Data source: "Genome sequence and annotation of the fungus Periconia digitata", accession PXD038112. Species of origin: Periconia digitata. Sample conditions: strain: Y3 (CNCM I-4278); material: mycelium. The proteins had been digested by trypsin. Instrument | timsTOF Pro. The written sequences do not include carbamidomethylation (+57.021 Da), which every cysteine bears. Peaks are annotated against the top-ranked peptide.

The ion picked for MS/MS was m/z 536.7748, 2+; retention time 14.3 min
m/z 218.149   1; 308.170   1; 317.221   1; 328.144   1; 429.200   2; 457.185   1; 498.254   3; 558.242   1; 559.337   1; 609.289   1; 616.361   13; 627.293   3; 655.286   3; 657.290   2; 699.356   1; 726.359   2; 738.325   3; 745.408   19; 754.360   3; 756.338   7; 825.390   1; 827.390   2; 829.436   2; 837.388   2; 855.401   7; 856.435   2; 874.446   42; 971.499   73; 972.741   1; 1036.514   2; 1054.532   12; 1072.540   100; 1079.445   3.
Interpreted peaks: 218.149 [y2+]; 317.221 [y3+]; 328.144 [b3+]; 457.185 [b4+]; 559.337 [y5+]; 609.289 [b6-H2O+]; 616.361 [y6+]; 627.293 [b6+]; 655.286 [PEEGLE internal]; 738.325 [b7-H2O+]; 745.408 [y7+]; 756.338 [b7+]; 837.388 [b8-H2O+]; 855.401 [b8+]; 856.435 [y8-H2O+]; 874.446 [y8+]; 971.499 [y9+]; 1072.540 [precursor+]
Putative peptide: TPEEGLEVAK
Probability: 99%
Alternative assignments: -
Formula: C46H77N11O18
Calculated mass: 1071.5448 Da
Precursor mass error: -9.1 ppm
Intensity explained: 88%
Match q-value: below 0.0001
Precursor neutral mass: 1071.535 Da
Order not fixed by the main ion series: A9-K10